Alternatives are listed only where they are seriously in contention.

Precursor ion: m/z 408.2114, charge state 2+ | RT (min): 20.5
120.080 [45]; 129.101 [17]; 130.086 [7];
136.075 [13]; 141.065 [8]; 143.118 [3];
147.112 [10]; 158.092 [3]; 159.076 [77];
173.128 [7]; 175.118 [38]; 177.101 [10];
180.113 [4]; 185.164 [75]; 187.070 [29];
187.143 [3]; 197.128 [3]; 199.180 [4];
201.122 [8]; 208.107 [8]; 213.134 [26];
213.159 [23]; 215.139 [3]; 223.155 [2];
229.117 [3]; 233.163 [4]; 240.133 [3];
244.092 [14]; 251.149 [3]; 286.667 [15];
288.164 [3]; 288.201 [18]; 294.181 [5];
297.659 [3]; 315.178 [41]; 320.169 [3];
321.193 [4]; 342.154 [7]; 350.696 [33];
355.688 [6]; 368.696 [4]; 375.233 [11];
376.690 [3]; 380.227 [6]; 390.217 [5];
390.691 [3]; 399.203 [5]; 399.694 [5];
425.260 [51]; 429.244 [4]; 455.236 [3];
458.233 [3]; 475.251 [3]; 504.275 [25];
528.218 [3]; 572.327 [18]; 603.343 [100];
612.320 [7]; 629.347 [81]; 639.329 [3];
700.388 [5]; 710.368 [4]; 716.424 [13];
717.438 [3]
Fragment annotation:
  175.118 y1 +R
  288.201 y2 +I
  425.260 y3 +H
  572.327 y4 +F
  286.667 y4++
  629.347 y5 +G
  315.178 y5++
  700.388 y6 +A
  350.696 y6++
  187.070 b2 +DA
  244.092 b3 +G
  528.218 b5 +FH
  158.092 y1-NH3
  612.320 y5-NH3
  159.076 a2
  399.203 p-H2O++
  399.694 p-NH3++
  223.155 internal-HI-CO
  251.149 internal-HI
  342.154 internal-GFH
  455.236 internal-GFHI
  120.080 immonium F
Proposed sequence: DAGFHIR
Match confidence: confident, 99%
Chemical formula: C36H54N12O10; Error: -0.4 ppm; Intensity explained: 53%; Cleavages seen: 6 of 6; Protein match: Embryonic developmental protein tofu-6 (tofu-6, Q09293); Location: 12-18; Taxon: Caenorhabditis elegans; Order not shown by the fragments: none

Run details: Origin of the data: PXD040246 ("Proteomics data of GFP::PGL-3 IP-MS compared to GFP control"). The sample was taken from Caenorhabditis elegans. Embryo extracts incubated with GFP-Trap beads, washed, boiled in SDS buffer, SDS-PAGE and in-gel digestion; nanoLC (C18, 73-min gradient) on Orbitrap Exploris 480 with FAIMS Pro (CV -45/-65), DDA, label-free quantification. Cleavage enzyme: trypsin. Mass spectrometer Orbitrap Exploris 480, fragmentation HCD.